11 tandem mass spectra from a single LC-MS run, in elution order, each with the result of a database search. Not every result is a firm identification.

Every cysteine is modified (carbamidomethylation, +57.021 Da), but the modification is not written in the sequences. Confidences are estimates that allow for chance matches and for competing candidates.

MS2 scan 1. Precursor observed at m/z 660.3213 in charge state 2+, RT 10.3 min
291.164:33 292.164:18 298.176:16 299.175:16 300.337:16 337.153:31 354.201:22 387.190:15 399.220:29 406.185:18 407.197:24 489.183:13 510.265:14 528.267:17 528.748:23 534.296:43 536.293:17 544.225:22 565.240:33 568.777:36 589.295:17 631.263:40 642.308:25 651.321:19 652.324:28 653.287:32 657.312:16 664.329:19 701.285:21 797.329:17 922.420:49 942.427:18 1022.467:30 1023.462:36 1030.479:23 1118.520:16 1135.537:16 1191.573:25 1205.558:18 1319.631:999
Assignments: 291.164 y3, 298.176 b3, 399.220 b4, 510.265 b5-H2O, 528.267 b5, 534.296 y5, 651.321 precursor-H2O++, 657.312 b6, 1022.467 y9, 1023.462 y9 13C, 1118.520 y10-NH3, 1135.537 y10, 1319.631 precursor
Candidate: SPLTEEEKN(deam)SGK
Confidence in the match: 75%
Other possibilities: none of these - 25%

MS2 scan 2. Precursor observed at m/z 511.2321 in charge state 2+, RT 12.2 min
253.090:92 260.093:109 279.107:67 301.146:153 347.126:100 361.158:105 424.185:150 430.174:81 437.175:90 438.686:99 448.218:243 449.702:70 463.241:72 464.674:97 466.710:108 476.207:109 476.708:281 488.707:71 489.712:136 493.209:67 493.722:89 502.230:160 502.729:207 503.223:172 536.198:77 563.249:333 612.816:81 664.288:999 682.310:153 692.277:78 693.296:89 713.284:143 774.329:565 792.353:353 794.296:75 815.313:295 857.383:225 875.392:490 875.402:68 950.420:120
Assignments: 301.146 y3, 438.686 y8-NH3++, 448.218 y4, 466.710 y9-H2O++, 502.230 precursor-H2O++, 502.729 precursor-NH3++, 563.249 y5, 664.288 y6, 774.329 y7-H2O, 792.353 y7, 875.392 y8-H2O, 950.420 y9
Candidate: AGTQTDFD(-h2o)GK
Confidence in the match: 85%
Other possibilities: none of these - 15%
Theoretical neutral mass: 1020.4512 Da

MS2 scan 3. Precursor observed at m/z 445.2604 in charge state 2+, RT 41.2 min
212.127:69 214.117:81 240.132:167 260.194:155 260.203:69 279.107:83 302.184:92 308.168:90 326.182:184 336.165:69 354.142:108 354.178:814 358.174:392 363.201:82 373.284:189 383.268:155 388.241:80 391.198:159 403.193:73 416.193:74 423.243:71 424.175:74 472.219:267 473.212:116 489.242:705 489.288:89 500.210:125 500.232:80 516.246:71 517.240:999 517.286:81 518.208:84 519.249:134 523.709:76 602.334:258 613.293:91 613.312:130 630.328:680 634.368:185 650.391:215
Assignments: 240.132 b3, 260.194 y2, 326.182 a4, 336.165 b4-H2O, 354.178 b4, 373.284 y3, 391.198 int(NYI), 500.210 b5-NH3, 517.240 b5, 602.334 a6, 613.293 b6-NH3, 630.328 b6, 650.391 y5
Candidate: LS(-h2o)GNYILK
Confidence in the match: 65%
Other possibilities: none of these - 35%

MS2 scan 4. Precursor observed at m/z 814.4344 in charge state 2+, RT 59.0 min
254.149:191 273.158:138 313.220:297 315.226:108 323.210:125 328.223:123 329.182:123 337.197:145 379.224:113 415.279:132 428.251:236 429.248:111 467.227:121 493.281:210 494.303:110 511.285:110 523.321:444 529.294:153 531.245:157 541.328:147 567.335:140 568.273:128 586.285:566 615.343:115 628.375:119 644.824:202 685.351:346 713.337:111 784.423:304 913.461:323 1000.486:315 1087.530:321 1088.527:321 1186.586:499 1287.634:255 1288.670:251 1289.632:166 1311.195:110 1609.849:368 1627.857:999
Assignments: 323.210 b4-H2O, 523.321 b6-H2O, 541.328 b6, 568.273 y6-H2O, 586.285 y6, 628.375 b7, 685.351 y7, 784.423 y8, 913.461 y9, 1000.486 y10, 1087.530 y11, 1088.527 y11 13C, 1186.586 y12, 1287.634 y13, 1627.857 precursor
Candidate: GLGITVSSEVVT(-h2o)GSPDK
Confidence in the match: 35%
Other possibilities: GLGITVSSEVVTGS(-h2o)PDK - 30%; GLGITVSSEVVTGSPD(-h2o)K - 20%; none of these - 15%
The peaks do not settle the modification site.

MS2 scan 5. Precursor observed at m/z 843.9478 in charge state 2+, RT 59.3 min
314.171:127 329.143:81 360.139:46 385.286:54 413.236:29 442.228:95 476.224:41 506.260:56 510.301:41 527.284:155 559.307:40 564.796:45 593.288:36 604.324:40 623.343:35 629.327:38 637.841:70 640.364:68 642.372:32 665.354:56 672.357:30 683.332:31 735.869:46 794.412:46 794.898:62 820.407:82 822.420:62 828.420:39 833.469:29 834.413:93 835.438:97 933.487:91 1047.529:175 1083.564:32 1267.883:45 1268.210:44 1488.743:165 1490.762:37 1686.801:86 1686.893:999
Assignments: 314.171 b3, 329.143 int(DVN), 360.139 y3-NH3, 413.236 b4, 442.228 int(DVNI), 527.284 b5, 604.324 y5, 623.343 b6-NH3, 629.327 y11-NH3++, 637.841 y11++, 640.364 b6, 735.869 y13-H2O++, 794.412 y14++, 820.407 y7, 835.438 precursor-NH3++, 933.487 y8, 1047.529 y9, 1083.564 b10, 1488.743 y13, 1686.893 precursor
Candidate: VVDVNINLTDVKDDK
Confidence in the match: 99%
Other possibilities: none
Theoretical neutral mass: 1685.8836 Da
Specificity: one end was not made by the enzyme

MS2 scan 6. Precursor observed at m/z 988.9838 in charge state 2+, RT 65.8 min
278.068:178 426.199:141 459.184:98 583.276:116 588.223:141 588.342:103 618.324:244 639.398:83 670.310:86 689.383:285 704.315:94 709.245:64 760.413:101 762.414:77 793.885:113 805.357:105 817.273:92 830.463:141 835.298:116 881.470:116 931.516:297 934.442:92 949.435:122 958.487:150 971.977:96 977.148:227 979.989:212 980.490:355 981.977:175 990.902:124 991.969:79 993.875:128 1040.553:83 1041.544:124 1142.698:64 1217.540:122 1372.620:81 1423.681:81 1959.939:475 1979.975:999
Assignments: 459.184 b4, 588.223 b5, 588.342 y6, 689.383 y7, 760.413 y8, 817.273 b7-H2O, 835.298 b7, 979.989 precursor-H2O++, 980.490 precursor-H2O++ 13C, 1142.698 y12, 1217.540 b11, 1372.620 b13-NH3
Candidate: QTNN(deam)ESCVLGLATGSSPIK
Confidence in the match: 35%
Other possibilities: Q(deam)TNNESCVLGLATGSSPIK - 25%; QTN(deam)NESCVLGLATGSSPIK - 25%; none of these - 15%
The peaks do not settle the modification site.

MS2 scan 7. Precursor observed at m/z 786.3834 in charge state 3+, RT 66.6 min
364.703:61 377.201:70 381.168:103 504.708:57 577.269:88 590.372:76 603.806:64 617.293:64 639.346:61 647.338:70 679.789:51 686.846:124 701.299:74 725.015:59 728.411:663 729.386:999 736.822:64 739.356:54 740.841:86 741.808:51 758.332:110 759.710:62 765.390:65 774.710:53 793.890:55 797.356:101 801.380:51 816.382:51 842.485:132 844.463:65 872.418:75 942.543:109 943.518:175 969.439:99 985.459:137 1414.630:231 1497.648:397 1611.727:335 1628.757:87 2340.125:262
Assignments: 381.168 b3, 577.269 b10++, 686.846 y12++, 729.386 y6, 758.332 b6, 842.485 y7, 943.518 y8, 969.439 b17-NH3++, 985.459 b8, 1414.630 b12, 1497.648 b13-H2O, 1611.727 b14-NH3, 1628.757 b14
Candidate: GWHVDYINPANM(ox)TIPQTN(deam)LR
Confidence in the match: 45%
Other possibilities: GWHVDYINPANM(ox)TIPQ(deam)TNLR - 40%; none of these - 15%
The peaks do not settle the modification site.

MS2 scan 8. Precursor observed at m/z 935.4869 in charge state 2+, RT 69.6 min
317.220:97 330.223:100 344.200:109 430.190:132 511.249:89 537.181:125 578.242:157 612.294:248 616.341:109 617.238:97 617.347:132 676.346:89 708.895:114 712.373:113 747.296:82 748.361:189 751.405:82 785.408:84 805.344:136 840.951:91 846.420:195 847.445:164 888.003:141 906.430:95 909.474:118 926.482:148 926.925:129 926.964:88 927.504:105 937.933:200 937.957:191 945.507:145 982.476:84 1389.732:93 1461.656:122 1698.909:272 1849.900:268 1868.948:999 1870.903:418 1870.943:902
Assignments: 612.294 b6, 616.341 y6, 840.951 y16-H2O++, 846.420 y8, 926.482 precursor-H2O++, 926.964 precursor-NH3++, 927.504 y9-H2O, 945.507 y9, 1698.909 y16
Candidate: GNPTIEVDVVTEN(deam)GVLGR
Confidence in the match: 50%
Other possibilities: none of these - 50%

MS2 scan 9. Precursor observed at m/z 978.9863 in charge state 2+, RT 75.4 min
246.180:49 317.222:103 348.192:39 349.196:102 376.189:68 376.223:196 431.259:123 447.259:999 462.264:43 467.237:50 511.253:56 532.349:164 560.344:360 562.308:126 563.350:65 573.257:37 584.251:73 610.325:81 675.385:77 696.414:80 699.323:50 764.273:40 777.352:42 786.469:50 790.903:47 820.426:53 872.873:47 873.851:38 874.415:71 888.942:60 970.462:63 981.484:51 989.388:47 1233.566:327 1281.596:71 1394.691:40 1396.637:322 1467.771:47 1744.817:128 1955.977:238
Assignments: 246.180 y2, 317.222 y3, 348.192 int(IYA), 376.223 b3, 431.259 y4, 447.259 b4, 511.253 int(YAIY), 532.349 a5, 560.344 b5, 562.308 y5, 675.385 y6, 820.426 b7-NH3, 1233.566 y11, 1281.596 b11, 1394.691 b12, 1396.637 y12, 1955.977 precursor
Candidate: VIYAIYNDDDVLMNAVK isolated at M+1
Confidence in the match: 90%
Other possibilities: none
Theoretical neutral mass: 1954.9710 Da

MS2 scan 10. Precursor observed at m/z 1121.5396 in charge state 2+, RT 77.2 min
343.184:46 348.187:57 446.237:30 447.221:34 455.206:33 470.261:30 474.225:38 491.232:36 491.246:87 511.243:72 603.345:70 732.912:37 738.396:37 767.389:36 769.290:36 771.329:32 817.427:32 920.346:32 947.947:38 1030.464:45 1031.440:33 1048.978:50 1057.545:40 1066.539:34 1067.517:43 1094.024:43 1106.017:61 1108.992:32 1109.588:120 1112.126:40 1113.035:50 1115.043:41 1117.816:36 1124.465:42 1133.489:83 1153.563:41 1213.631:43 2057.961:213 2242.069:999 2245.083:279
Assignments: 348.187 b3, 603.345 y6, 947.947 y17++, 1109.588 y10, 1113.035 precursor-NH3++, 1133.489 b10, 2057.961 y18, 2242.069 precursor
Candidate: LAYYGSDN(deam)FTPVFYLNGATK
Confidence in the match: 25%
Other possibilities: LAYYGSDNFTPVFYLN(deam)GATK - 20%; none of these - 55%
The peaks do not settle the modification site.

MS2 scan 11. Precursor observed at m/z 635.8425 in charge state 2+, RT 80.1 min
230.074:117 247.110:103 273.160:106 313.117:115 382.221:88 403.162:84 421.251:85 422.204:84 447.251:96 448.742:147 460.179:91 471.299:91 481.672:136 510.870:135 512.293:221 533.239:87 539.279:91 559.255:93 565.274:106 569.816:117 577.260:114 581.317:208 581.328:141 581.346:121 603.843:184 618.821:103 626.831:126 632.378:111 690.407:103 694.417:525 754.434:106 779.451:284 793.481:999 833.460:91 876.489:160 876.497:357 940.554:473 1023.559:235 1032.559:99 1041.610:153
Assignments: 230.074 b2, 313.117 b3-H2O, 460.179 b4-H2O, 512.293 y9-H2O++, 559.255 b5-H2O, 569.816 y10-NH3++, 577.260 b5, 581.328 y5, 626.831 precursor-H2O++, 694.417 y6, 793.481 y7, 940.554 y8, 1041.610 y9
Candidate: N(deam)NTFVISLFSK
Confidence in the match: 50%
Other possibilities: NN(deam)TFVISLFSK - 40%
The peaks do not settle the modification site.

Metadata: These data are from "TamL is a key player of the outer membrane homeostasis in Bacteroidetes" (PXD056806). The sample derives from Flavobacterium johnsoniae. For digestion, trypsin was used. For these measurements the instrument was timsTOF Pro.